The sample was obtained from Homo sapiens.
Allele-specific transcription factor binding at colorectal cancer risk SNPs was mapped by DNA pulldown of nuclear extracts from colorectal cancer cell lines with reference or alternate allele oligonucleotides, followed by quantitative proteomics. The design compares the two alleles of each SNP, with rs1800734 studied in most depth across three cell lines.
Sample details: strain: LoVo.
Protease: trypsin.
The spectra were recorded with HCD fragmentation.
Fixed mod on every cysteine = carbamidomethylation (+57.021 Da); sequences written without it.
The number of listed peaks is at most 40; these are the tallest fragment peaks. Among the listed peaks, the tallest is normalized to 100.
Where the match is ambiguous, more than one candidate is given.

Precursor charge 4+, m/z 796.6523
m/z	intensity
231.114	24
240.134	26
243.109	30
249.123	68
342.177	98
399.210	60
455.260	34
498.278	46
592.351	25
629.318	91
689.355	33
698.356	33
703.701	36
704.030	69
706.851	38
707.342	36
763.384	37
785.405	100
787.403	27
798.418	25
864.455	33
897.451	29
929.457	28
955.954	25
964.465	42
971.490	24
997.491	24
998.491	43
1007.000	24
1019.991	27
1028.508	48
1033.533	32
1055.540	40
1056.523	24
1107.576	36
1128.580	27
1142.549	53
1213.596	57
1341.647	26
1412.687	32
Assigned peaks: {"y(3) +SHR": 399.210, "y(4) +V": 498.278, "y(5) +M": 629.318, "y(7) +GV": 785.405, "y(8) +W": 971.490, "y(9) +G": 1028.508, "y(10) +N": 1142.549, "y(11) +A": 1213.596, "y(12) +Q": 1341.647, "y(13) +A": 1412.687, "y(13)^2": 706.851, "y(14)^2 +L": 763.384, "y(17)^2 +ACK(+43.01)": 964.465, "b(3) +VNQ": 342.177, "b(4) +I": 455.260, "b(11)": 1128.580, "y(17)-17^2": 955.954, "y(18)-17^2": 1019.991, "b(10)-18": 997.491, "b(10)-17": 998.491, "internal VM": 231.114, "internal NQ": 243.109}
Peptide call: VNQIGSVTESLQACK(+43.01)LAQANGWGVMVSHR 90%; or (+43.01)-VNQIGSVTESLQACKLAQANGWGVMVSHR 10%
Modifications: carbamylation on K15; Elemental formula: C134H219N43O43S2; Bonds covered: 15 of 28; Source protein: Alpha-enolase (ENO1, P06733); Precursor neutral mass: 3182.580 Da; Stretches of unproven order: V1-Q3, G5-L11, A13-K15, G23-V24, S27-R29